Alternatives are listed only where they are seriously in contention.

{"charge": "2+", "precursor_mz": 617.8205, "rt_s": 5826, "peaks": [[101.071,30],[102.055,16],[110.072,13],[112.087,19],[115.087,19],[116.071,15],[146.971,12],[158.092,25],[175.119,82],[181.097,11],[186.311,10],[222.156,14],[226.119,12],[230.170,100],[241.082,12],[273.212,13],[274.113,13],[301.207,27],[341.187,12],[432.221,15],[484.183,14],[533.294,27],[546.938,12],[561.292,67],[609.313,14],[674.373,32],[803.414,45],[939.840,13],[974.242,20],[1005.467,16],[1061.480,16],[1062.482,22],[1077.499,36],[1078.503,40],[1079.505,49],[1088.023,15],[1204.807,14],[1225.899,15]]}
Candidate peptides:
1) (tmt)-AMELEQER: 0.95
Modifications: a TMT 6/10/11-plex tag on the N-terminus; Calculated mass: 1233.6226 Da; Mass error: +3.1 ppm; Intensity explained: 55%; Cleavages seen: 5 of 7; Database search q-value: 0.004; Neutral mass: 1233.626 Da
Fragment annotation: imm(Q) at 101.071 | imm(E) at 102.055 | imm(R-17) at 112.087 | y1-17 at 158.092 | y1 at 175.119 | cleaved tag at 230.170 | a1 at 273.212 | b1 at 301.207 | y3 at 432.221 | a3 at 533.294 | b3 at 561.292 | prec-17(2+) at 609.313 | b4 at 674.373 | b5 at 803.414

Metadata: In terms of species, the sample is from Oryctolagus cuniculus. The proteins underwent trypsin digestion. Instrument and fragmentation method: Q Exactive, HCD.